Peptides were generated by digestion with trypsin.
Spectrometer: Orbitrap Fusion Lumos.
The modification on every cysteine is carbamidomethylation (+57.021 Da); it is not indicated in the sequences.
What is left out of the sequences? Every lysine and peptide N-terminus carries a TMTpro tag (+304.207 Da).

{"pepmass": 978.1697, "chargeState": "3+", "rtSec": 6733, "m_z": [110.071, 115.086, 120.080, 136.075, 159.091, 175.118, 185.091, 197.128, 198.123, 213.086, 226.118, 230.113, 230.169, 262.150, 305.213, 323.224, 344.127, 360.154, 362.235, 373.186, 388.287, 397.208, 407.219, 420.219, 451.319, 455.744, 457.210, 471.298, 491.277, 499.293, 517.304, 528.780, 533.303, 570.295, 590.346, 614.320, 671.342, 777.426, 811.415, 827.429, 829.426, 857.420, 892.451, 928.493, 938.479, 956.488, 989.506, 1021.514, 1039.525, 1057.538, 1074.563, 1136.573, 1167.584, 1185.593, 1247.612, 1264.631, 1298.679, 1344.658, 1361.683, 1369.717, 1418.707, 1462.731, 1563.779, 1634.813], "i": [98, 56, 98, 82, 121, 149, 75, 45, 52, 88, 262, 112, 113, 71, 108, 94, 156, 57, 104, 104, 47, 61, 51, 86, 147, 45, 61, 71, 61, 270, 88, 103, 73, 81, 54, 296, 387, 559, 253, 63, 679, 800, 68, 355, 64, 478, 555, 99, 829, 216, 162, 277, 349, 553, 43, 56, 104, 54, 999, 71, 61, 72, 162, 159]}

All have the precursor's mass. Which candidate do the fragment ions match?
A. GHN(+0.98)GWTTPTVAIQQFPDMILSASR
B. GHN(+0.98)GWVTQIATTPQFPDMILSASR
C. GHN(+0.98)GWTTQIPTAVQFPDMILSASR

Best fit: B
In terms of matched b and y ions, the counts are 14 for A, 24 for B and 14 for C.

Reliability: very high, 99%
Identified fragments: y1 = 175.118; y2 = 262.150; y4 = 420.219; y5 = 533.303; y7 = 777.426; y8 = 892.451; y9 = 989.506; y10 = 1136.573; y11 = 1264.631; y12 = 1361.683; y13 = 1462.731; y14 = 1563.779; y15 = 1634.813; y17++ = 938.479; b1 = 362.235; b2 = 499.293; b3 = 614.320; b4 = 671.342; b5 = 857.420; b6 = 956.488; b7 = 1057.538; b8 = 1185.593; b9 = 1298.679; b10 = 1369.717; y11-NH3 = 1247.612; y12-NH3 = 1344.658; b7-H2O = 1039.525; b8-H2O = 1167.584; a2 = 471.298; a5 = 829.426; a6 = 928.493; int PD-CO = 185.091; int PQ-CO = 198.123; int PD = 213.086; int PQ = 226.118; int TQ = 230.113; int PDM = 344.127; int FPD = 360.154; int PQF = 373.186; int PDMI = 457.210; int PDMIL = 570.295; immonium H = 110.071; immonium F = 120.080; immonium W = 159.091; intact tag = 305.213